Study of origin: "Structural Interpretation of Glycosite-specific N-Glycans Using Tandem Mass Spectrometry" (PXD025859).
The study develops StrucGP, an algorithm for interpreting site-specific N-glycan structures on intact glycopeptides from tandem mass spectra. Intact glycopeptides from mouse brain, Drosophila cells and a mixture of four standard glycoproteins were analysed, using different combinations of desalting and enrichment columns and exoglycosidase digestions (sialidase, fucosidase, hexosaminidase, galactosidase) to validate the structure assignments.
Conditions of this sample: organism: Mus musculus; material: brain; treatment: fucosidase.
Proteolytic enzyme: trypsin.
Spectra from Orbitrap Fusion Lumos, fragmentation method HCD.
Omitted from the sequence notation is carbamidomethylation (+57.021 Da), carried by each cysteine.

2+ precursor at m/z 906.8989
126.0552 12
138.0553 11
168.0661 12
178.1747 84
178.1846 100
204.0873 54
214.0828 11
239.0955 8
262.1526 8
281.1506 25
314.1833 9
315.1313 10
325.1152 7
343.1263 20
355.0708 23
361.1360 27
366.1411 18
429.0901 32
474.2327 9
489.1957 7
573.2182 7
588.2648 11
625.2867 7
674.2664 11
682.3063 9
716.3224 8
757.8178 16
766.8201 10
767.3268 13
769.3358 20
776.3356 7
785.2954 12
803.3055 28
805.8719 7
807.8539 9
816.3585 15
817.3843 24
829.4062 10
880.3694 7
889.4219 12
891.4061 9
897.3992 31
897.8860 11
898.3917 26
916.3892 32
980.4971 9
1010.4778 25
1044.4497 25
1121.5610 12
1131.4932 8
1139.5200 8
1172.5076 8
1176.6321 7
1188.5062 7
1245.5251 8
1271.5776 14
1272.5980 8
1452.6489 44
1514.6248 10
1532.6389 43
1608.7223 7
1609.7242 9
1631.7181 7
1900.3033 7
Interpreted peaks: b3-H2O = 214.0828, y2 = 281.1506, b4-H2O = 343.1263, b4 = 361.1360, b6 = 573.2182, y6 = 625.2867, b7 = 674.2664, y7 = 682.3063, y8 = 769.3358, b8-H2O = 785.2954, b8 = 803.3055, y9-NH3 = 880.3694, y9 = 897.3992, prec-H2O(2+) = 897.8860, prec-NH3(2+) = 898.3917, b9 = 916.3892, y10 = 1010.4778, b10 = 1044.4497, b11 = 1131.4932, y11 = 1139.5200, b12 = 1188.5062, b13 = 1245.5251, y14 = 1452.6489, b16-H2O = 1514.6248, b16 = 1532.6389, b17 = 1631.7181
Assignment: GSSEPDTEIQSGGGTEVY [99%]
Chemical formula: C74H113N19O34; Calculated mass: 1811.7697 Da; Precursor mass error: +7.5 ppm; Explained intensity: 43%; Backbone bonds with an ion: 11 of 17; Neutral mass: 1811.783 Da